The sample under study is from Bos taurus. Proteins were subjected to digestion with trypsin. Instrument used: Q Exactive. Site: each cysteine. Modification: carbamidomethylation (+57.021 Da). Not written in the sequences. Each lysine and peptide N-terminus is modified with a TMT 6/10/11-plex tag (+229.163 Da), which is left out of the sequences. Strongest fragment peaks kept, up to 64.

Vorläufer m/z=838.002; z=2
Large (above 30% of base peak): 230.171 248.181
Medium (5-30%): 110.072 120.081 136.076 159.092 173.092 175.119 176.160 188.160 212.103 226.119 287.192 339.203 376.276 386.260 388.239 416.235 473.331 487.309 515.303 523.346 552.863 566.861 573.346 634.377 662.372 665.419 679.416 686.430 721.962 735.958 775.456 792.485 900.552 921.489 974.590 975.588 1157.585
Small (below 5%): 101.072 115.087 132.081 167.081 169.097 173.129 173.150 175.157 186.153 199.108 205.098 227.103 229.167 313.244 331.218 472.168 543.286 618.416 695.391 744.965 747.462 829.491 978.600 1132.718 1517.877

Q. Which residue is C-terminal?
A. Residue: tryptophan (W).

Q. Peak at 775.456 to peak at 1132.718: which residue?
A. Difference 357.262, in line with lysine (K) with a TMT 6/10/11-plex tag (residue mass 357.258).

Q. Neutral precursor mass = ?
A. 1673.989 Da, i.e. (m/z − 1.00728) × 2.

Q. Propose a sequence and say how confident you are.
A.
  GEVFIKPQLW - 99%

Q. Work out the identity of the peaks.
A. 230.171 = whole tag, 566.861 = b6++, 662.372 = b4, 416.235 = b2, 679.416 = b8++, 515.303 = b3, 120.081 = immonium F, 775.456 = b5, 159.092 = immonium W, 388.239 = a2, 735.958 = b9++, 900.552 = y5, 487.309 = a3, 287.192 = b1, 339.203 = PQL internal, 634.377 = a4, 747.462 = a5, 829.491 = prec-NH3++, 618.416 = FIK internal, 1132.718 = b6, 205.098 = y1, 101.072 = immonium Q

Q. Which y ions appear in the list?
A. y1 and y5.